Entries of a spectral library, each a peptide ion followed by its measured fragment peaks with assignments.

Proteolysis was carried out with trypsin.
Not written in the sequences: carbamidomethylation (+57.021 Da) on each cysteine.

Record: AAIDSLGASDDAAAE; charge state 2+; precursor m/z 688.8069
1) 328.169|20%
2) 346.136|26%
3) 371.121|19%
4) 371.189|25% b4
5) 440.205|27% b5-18
6) 446.143|25%
7) 446.270|22%
8) 454.240|19%
9) 458.218|100% b5
10) 460.166|20%
11) 470.213|20%
12) 509.226|24%
13) 517.188|23%
14) 525.298|27%
15) 531.198|21%
16) 531.212|27%
17) 543.308|30% a6
18) 554.303|23%
19) 568.269|23%
20) 571.311|30% b6
21) 578.271|23%
22) 579.764|22%
23) 586.272|67%
24) 588.221|86%
25) 603.237|21%
26) 618.310|20%
27) 628.321|33% b7
28) 630.272|24%
29) 646.949|19%
30) 659.262|73%
31) 699.364|56% b8
32) 761.289|19%
33) 814.340|35%
34) 919.404|25% y10
35) 974.408|29%
36) 1016.447|53% b11
37) 1087.484|82% b12
38) 1158.531|21% b13
39) 1159.529|44%
40) 1376.625|52%
Chance of being right: 99%